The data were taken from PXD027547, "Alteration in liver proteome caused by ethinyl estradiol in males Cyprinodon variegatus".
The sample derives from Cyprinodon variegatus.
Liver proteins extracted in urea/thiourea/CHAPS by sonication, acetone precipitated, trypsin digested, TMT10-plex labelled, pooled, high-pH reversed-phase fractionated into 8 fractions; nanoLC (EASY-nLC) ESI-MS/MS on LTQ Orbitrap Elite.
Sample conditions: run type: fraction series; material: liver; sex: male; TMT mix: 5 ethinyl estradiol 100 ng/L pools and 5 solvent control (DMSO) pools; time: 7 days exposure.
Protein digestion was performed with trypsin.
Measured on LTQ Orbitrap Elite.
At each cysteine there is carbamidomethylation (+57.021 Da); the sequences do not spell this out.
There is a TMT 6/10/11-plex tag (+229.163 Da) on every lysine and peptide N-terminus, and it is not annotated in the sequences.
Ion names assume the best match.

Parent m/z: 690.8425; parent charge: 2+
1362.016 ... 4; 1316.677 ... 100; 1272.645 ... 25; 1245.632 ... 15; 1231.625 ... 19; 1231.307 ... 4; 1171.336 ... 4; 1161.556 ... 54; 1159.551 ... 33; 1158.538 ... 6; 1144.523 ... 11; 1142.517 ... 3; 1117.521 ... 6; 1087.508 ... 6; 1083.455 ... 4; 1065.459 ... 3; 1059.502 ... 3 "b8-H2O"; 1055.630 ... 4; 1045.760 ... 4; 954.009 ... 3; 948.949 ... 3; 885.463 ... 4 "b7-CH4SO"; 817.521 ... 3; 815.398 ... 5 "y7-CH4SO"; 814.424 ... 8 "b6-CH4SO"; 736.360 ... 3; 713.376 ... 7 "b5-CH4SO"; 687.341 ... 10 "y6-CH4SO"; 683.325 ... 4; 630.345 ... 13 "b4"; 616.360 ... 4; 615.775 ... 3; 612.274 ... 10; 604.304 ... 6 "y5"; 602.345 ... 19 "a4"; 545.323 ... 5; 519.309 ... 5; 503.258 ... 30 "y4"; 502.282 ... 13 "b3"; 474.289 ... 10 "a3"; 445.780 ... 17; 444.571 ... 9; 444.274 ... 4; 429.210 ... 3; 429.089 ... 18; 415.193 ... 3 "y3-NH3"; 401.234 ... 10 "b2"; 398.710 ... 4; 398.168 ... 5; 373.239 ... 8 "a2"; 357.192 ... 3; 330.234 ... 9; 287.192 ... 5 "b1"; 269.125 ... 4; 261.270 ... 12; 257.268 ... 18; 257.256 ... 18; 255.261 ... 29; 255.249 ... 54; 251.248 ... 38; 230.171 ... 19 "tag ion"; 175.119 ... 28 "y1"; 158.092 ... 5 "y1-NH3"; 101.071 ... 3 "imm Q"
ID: GNTQM[Oxidation]TAQER 99%
Modified residues: oxidation on M5
Chemical formula: C51[13C]4H94N17[15N]O21S
Calculated monoisotopic mass: 1379.6666 Da
Explained intensity: 26%
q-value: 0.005
Precursor neutral mass: 1379.670 Da
Order not shown by the fragments: A7-E9